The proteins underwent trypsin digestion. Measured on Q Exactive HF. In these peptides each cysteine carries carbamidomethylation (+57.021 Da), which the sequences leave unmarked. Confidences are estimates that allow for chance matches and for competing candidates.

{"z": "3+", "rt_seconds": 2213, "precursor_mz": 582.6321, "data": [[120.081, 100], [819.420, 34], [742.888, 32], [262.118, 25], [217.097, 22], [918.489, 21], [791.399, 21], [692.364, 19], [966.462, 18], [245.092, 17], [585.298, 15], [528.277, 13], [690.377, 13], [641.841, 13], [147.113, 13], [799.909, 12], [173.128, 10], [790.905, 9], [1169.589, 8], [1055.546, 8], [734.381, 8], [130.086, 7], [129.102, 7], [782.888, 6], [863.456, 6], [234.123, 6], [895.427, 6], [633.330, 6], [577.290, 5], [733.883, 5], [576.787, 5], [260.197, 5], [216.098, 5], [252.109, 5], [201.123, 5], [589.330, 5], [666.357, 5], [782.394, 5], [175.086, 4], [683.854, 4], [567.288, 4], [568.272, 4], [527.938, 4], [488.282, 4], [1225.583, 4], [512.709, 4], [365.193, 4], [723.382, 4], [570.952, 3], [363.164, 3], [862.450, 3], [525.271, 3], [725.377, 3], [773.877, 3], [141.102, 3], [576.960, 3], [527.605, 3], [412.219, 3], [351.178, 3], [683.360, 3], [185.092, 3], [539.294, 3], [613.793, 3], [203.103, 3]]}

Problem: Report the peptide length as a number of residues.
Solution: Residues: 15.

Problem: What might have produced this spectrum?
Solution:
1. FNTTINHVETTNNIK, very high, 99%

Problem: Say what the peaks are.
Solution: immonium F = 120.081, y7+ = 819.420, y13++ = 742.888, b2+ = 262.118, y8+ = 918.489, y12++ = 692.364, b2-NH3+ = 245.092, y10++ = 585.298, y9++ = 528.277, y6+ = 690.377, y11++ = 641.841, y1+ = 147.113, y14++ = 799.909, y14-H2O++ = 790.905, y10+ = 1169.589, y9+ = 1055.546, y13-NH3++ = 734.381, y1-NH3+ = 130.086, y1-H2O+ = 129.102, a2+ = 234.123, y11-NH3++ = 633.330, precursor-NH3+++ isotope = 577.290, y13-H2O++ = 733.883, y10-NH3++ = 576.787, y2+ = 260.197, internal-NT = 216.098, internal-NH = 252.109, y5+ = 589.330, y12-NH3++ = 683.854, y4+ = 488.282, internal-INH = 365.193, b3+ = 363.164, precursor-NH3+++ = 576.960, internal-NHV = 351.178, y12-H2O++ = 683.360, internal-TT-H2O = 185.092, internal-TT = 203.103

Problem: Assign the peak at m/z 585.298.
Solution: m/z 585.298 is assigned as y10++, that is, the last 10 residues (NHVETTNNIK), charge 2+.

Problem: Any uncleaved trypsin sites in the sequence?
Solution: It has none.

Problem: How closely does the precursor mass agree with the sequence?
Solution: Calculated m/z: 582.6321; error: 0.0 ppm.

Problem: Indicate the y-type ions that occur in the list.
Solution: y1, y2, y4, y5, y6, y7, y8, y9, y10, y11, y12, y13 and y14.